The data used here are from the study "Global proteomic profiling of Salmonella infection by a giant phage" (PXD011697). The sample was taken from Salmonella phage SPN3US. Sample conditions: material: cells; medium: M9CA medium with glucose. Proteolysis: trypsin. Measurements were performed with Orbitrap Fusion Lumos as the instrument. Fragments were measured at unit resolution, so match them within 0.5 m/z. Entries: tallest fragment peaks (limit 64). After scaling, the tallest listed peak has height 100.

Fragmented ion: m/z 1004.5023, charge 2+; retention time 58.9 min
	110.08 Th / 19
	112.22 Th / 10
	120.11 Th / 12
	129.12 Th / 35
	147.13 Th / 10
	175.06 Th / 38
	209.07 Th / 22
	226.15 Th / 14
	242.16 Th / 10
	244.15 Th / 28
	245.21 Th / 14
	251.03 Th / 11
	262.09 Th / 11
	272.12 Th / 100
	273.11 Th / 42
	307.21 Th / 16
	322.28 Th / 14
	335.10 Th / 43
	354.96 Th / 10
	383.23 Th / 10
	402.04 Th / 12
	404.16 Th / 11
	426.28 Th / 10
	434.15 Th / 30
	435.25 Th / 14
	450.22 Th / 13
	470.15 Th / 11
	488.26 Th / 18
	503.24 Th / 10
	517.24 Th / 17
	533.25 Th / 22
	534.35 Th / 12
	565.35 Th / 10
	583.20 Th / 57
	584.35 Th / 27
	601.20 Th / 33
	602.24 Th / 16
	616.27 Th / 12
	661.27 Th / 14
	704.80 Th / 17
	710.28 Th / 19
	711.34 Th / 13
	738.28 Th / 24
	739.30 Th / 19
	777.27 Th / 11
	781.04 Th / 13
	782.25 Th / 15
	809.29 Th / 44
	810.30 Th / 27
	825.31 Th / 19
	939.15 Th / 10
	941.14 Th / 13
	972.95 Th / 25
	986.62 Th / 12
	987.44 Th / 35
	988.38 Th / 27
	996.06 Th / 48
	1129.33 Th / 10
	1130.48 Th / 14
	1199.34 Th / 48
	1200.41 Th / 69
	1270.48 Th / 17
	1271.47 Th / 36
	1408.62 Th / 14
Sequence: DEDKLHAPDNAWVLQTR
Assignment confidence: 99%
Not ruled out: none
Mods: none; Calculated mass: 2006.9810 Da; Error: +4.5 ppm; Bonds covered: 9 of 16; Stretches of unproven order: D1-K4, P8-D9, N10-W12, Q15-T16
Annotation:
| m/z | ion |
|---|---|
| 110.08 | imm(H) |
| 175.06 | y1 |
| 404.16 | y3 |
| 470.15 | b4-H2O |
| 488.26 | b4 |
| 517.24 | y4 |
| 583.20 | b5-H2O |
| 584.35 | b5-H2O isotope |
| 601.20 | b5 |
| 602.24 | b5 isotope |
| 616.27 | y5 |
| 710.28 | a6 |
| 738.28 | b6 |
| 809.29 | b7 |
| 810.30 | b7 isotope |
| 987.44 | y8 |
| 988.38 | y8 isotope |
| 1270.48 | y11 |